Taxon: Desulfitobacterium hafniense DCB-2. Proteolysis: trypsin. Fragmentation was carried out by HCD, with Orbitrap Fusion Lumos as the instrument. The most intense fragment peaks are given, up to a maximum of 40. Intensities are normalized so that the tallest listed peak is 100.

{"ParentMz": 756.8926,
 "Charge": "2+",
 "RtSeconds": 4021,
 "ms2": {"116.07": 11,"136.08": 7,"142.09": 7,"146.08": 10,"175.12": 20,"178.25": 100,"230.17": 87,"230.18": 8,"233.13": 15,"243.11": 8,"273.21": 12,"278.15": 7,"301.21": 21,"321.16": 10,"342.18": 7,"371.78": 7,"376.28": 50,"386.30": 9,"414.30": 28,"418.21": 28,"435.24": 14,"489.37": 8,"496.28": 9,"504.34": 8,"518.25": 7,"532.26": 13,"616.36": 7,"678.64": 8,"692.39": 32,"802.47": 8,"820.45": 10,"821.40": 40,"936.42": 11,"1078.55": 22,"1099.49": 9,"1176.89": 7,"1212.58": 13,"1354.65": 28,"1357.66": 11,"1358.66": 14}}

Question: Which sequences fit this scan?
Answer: [TMT6plex]-ALYDQSGNPYR
Conf.: firm, 99%

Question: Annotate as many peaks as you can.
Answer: 136.08 = immonium Y, 175.12 = y1+, 230.17 = tag ion, 273.21 = a1+, 301.21 = b1+, 321.16 = y2-NH3+, 386.30 = a2+, 414.30 = b2+, 418.21 = y3-NH3+, 435.24 = y3+, 532.26 = y4-NH3+, 692.39 = b4+, 820.45 = b5+, 821.40 = y7+, 936.42 = y8+, 1078.55 = b8+, 1099.49 = y9+, 1212.58 = y10+

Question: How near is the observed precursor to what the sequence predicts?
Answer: Referenced to the computed m/z of 756.8858, the error is +8.9 ppm.

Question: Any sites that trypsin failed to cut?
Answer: Zero missed sites.